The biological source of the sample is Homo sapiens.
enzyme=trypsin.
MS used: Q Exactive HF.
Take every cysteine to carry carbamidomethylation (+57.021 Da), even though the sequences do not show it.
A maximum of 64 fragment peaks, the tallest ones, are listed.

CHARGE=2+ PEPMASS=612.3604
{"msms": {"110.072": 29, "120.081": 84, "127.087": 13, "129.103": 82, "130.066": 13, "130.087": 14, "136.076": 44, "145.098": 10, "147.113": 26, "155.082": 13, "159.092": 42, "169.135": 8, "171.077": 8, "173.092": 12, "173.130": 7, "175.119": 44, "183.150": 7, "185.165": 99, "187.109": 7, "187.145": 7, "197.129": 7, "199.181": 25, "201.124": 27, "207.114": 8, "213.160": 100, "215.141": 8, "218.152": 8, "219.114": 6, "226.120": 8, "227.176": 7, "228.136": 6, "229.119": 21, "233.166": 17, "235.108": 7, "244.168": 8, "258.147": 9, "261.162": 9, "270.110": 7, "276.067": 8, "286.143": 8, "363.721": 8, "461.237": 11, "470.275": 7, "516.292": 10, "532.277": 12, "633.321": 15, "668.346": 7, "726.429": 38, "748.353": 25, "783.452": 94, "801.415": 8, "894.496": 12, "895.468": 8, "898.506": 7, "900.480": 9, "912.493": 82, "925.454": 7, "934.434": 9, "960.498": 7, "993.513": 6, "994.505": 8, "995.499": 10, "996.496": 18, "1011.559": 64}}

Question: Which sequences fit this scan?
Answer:
1. VLVEGPLNNLR (99%)

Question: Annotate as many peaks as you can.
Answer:
175.119: y1
516.292: y4
726.429: y6
363.721: y6^2
783.452: y7
912.493: y8
1011.559: y9
213.160: b2
895.468: y8-NH3
185.165: a2
127.087: int. GP-CO
155.082: int. GP
201.124: int. VE-CO
228.136: int. LN
229.119: int. VE
286.143: int. VEG

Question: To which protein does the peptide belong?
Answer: Regulator of nonsense transcripts 1 (UPF1, Q92900), residues 908 to 918.